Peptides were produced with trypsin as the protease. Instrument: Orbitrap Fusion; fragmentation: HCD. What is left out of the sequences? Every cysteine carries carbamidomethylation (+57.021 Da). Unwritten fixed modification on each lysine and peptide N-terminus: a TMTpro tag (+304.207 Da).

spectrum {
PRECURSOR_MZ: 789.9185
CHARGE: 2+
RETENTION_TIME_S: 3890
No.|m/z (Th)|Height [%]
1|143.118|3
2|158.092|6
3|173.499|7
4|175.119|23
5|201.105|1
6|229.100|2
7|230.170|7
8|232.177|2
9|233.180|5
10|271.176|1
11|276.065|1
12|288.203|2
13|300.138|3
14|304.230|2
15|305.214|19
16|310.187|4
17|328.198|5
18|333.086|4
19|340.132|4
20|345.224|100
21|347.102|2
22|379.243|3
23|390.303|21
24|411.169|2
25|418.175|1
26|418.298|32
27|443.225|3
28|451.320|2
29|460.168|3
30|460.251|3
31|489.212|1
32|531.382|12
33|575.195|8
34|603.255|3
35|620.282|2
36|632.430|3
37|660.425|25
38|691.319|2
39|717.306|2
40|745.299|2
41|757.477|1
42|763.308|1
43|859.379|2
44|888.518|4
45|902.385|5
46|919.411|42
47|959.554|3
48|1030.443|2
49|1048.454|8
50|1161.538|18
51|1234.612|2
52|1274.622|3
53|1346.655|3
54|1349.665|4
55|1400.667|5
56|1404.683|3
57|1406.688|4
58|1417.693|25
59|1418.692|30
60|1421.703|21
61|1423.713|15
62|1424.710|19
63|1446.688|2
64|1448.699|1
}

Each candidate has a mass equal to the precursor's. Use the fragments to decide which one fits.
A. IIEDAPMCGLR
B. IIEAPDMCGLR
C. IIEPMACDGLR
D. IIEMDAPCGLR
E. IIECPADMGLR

Answer: C (IIEPMACDGLR).

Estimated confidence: 99%
Assignments:
  158.092 y1-NH3
  175.119 y1
  201.105 int PM-CO
  229.100 int PM
  271.176 y2-NH3
  276.065 int CD
  288.203 y2
  300.138 int PMA
  305.214 intact tag
  328.198 y3-NH3
  333.086 int CDG
  345.224 y3
  347.102 int ACD
  390.303 a1
  418.298 b1
  443.225 y4-NH3
  460.168 int PMAC
  460.251 y4
  531.382 b2
  575.195 int PMACD
  603.255 y5-NH3
  620.282 y5
  632.430 a3
  660.425 b3
  691.319 y6
  757.477 b4
  888.518 b5
  902.385 y8-NH3
  919.411 y8
  959.554 b6
  1030.443 y9-H2O
  1048.454 y9
  1161.538 y10
  1234.612 b8